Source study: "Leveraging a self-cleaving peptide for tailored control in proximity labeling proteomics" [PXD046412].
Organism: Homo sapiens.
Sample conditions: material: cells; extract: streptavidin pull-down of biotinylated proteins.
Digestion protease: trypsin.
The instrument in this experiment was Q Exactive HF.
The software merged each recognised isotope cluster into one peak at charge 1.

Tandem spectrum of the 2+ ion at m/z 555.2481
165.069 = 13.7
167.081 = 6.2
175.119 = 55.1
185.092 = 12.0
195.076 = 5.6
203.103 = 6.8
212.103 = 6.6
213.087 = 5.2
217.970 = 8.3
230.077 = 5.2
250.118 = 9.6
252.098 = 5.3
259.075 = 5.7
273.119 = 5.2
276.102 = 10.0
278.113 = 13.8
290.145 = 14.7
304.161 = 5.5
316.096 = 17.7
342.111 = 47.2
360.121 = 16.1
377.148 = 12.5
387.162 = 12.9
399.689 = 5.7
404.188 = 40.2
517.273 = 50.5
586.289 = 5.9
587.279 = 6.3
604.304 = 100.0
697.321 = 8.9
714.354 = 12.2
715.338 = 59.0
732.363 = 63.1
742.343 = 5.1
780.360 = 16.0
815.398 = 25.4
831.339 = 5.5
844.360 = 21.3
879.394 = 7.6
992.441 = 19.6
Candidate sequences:
1. ETM[Oxidation]QSLNDR (confidence 0.99)
Modifications: oxidation on M3
Formula: C42H72N14O19S
Error: -0.2 ppm
Cleavages seen: 7 of 8
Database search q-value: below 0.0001
Neutral mass: 1108.482 Da
Residues the ladder does not order: E1-T2
Ions assigned:
165.069 = 13.7 (unassigned)
167.081 = 6.2 (unassigned)
175.119 = 55.1 (y1)
185.092 = 12.0 (unassigned)
195.076 = 5.6 (unassigned)
203.103 = 6.8 (a2)
212.103 = 6.6 (unassigned)
213.087 = 5.2 (b2-H2O)
217.970 = 8.3 (unassigned)
230.077 = 5.2 (internal ND)
250.118 = 9.6 (unassigned)
252.098 = 5.3 (unassigned)
259.075 = 5.7 (unassigned)
273.119 = 5.2 (y2-NH3)
276.102 = 10.0 (internal M[Oxidation]Q)
278.113 = 13.8 (unassigned)
290.145 = 14.7 (y2)
304.161 = 5.5 (unassigned)
316.096 = 17.7 (unassigned)
342.111 = 47.2 (unassigned)
360.121 = 16.1 (b3-H2O)
377.148 = 12.5 (internal TM[Oxidation]Q)
387.162 = 12.9 (y3-NH3)
399.689 = 5.7 (unassigned)
404.188 = 40.2 (y3)
517.273 = 50.5 (y4)
586.289 = 5.9 (y5-H2O)
587.279 = 6.3 (y5-NH3)
604.304 = 100.0 (y5)
697.321 = 8.9 (unassigned)
714.354 = 12.2 (y6-H2O)
715.338 = 59.0 (y6-NH3)
732.363 = 63.1 (y6)
742.343 = 5.1 (unassigned)
780.360 = 16.0 (unassigned)
815.398 = 25.4 (y7-CH4SO)
831.339 = 5.5 (unassigned)
844.360 = 21.3 (unassigned)
879.394 = 7.6 (y7)
992.441 = 19.6 (unassigned)